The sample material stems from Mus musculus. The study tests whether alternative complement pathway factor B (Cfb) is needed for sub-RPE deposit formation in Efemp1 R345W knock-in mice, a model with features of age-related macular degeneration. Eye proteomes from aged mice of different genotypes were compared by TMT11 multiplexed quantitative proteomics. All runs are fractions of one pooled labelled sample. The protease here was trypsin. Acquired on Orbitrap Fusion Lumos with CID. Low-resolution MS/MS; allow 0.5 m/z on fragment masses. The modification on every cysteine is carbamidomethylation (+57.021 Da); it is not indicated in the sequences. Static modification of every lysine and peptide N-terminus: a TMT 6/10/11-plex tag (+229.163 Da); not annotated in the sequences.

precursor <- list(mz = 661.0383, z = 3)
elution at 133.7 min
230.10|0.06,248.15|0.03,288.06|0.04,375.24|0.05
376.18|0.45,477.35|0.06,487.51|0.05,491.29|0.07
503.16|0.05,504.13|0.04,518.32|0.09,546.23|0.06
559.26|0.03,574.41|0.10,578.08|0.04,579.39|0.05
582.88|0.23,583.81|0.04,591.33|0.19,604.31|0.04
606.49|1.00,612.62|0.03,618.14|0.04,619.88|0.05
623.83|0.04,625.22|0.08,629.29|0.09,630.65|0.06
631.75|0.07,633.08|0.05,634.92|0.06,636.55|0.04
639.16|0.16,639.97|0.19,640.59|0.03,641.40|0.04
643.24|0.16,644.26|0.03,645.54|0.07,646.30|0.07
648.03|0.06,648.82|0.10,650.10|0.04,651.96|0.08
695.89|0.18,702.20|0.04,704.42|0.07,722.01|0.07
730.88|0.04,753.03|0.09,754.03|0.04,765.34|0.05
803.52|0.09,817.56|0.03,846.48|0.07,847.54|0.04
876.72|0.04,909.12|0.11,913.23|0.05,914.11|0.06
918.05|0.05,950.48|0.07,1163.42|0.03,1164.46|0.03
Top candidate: VREEYEEILNTK
Assignment confidence: 99%
Modifications: only the fixed ones
Calculated monoisotopic mass: 1980.0934 Da
Mass error: -0.1 ppm
Matched intensity: 31%
Cleavages seen: 7 of 11
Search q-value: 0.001
Protein: Akirin-2 (Akirin2, B1AXD8)
Location: 161-172
Taxon: Mus musculus
Ion assignments:
376.18 y1
477.35 y2
518.32 b6++
574.41 y3-NH3 or b7-NH3++
582.88 b7++
591.33 y3
619.88 y8++
639.16 b8++
695.89 b9++
704.42 y4
753.03 b10++
803.52 b11++
817.56 y5